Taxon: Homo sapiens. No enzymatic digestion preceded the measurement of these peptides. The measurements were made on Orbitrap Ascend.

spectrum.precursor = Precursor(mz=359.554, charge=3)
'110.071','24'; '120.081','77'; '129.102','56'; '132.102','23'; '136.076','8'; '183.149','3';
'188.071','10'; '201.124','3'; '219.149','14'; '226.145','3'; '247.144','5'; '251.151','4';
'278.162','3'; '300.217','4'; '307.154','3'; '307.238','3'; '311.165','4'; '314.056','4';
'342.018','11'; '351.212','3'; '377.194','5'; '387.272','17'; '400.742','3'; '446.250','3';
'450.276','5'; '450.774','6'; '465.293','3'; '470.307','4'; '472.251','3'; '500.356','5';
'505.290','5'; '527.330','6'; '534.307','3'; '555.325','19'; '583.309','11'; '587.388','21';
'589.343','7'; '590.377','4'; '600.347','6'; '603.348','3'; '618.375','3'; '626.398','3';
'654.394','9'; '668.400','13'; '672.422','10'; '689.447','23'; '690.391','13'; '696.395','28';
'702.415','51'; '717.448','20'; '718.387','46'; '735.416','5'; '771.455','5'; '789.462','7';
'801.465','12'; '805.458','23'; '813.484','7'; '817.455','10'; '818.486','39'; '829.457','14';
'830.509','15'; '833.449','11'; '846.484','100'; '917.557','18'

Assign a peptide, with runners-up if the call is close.
FVKDSIRLV [99%]

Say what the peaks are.
imm F = 120.081 | a2 = 219.149 | b2 = 247.144 | y3 = 387.272 | y8 2+ = 465.293 | int(SIRL) = 470.307 | b4-H2O = 472.251 | y4 = 500.356 | y5 = 587.388 | y6 = 702.415 | y7-NH3 = 813.484 | a7 = 818.486 | b7-NH3 = 829.457 | y7 = 830.509 | b7 = 846.484